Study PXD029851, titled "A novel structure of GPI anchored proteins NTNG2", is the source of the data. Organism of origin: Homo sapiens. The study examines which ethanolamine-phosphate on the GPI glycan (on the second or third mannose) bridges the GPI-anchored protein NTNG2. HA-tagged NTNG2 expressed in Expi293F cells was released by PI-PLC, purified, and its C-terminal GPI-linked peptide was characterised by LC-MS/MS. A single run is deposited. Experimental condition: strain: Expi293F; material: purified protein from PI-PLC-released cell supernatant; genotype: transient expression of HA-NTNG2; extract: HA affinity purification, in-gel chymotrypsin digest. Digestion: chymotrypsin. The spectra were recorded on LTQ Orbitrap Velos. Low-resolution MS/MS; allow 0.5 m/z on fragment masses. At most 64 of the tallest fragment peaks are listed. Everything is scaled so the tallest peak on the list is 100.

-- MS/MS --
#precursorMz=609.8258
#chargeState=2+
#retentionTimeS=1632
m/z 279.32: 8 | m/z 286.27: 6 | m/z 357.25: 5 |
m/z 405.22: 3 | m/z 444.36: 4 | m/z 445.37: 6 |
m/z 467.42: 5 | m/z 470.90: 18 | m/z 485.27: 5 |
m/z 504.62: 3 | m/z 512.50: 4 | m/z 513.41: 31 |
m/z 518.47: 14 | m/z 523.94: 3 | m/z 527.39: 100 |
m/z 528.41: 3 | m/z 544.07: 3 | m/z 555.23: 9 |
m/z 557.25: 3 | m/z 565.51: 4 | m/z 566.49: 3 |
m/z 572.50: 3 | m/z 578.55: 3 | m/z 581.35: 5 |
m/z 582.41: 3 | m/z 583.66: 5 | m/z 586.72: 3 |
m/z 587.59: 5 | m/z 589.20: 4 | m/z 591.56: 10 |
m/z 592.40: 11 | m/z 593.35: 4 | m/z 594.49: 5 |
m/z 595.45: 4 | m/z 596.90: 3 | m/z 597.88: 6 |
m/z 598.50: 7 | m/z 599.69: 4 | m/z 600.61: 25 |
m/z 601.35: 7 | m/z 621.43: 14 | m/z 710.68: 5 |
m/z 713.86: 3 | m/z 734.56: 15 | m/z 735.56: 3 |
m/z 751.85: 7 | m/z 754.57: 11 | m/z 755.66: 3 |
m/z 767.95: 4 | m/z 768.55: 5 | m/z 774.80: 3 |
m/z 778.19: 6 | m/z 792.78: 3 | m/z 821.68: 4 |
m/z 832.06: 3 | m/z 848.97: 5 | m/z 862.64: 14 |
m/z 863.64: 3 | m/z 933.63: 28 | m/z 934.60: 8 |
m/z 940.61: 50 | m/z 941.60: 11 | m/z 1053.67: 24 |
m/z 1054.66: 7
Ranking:
#1 DGIAQIRGEIF [99%]
Molecular formula: C54H87N15O17 | Theoretical neutral mass: 1217.6404 Da | Precursor error: -2.8 ppm | Bond coverage: 8 of 10 | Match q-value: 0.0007 | Protein's organism: Homo sapiens | Observed mass: 1217.637 Da
Annotation: b10(2+) at 527.39 | b9 at 940.61 | y8 at 933.63 | b10 at 1053.67 | b9(2+) at 470.90 | y6 at 734.56 | y7 at 862.64 | y5 at 621.43 | b9 13C at 941.60 | b7 at 754.57 | y8 13C at 934.60 | y2 at 279.32 | b6 at 598.50 | b10 13C at 1054.66 | b3 at 286.27 | b5 at 485.27 | b4 at 357.25 | b6-NH3 at 581.35 | y7 13C at 863.64 | y6 13C at 735.56 | b7 13C at 755.66 | y9(2+) at 523.94